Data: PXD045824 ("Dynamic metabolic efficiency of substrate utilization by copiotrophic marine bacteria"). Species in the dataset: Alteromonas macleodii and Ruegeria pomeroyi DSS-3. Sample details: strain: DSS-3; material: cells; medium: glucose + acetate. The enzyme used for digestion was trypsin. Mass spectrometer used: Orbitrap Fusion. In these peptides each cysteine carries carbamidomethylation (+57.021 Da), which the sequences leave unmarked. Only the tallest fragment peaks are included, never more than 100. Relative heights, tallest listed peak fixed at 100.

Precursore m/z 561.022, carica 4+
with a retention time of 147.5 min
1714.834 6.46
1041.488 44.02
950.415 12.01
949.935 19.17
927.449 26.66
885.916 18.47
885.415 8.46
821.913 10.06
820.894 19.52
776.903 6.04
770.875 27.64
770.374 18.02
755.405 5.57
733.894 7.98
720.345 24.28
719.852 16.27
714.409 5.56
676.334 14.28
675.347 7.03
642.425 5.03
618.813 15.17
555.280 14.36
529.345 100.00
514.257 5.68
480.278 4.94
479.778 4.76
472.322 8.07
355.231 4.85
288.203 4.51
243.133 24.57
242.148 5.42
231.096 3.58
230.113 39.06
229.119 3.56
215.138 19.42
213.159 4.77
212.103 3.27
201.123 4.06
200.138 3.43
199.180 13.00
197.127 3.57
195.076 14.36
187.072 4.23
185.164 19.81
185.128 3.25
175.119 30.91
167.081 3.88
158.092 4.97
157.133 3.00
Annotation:
ion	m/z
y(1)	175.12
y(7)++	479.78
y(9)++	618.81
y(10)++	676.33
y(11)++	719.85
y(12)++	770.37
y(13)++	820.89
y(14)++	885.42
y(15)++	949.94
b(2)	230.11
y(1)-NH3	158.09
b(2)-H2O	212.10
y(7)++ iso1	480.28
y(12)++ iso1	770.88
Match: TQIEETTSDYDREKLQER
Estimated probability: 99%
Modified residues: none
Share of listed intensity explained: 33%
Cleavages seen: 10 of 17
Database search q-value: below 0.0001
From protein: Chaperonin GroEL (groEL, Q5LV15)
Position in protein: 351-368
Organism: Ruegeria pomeroyi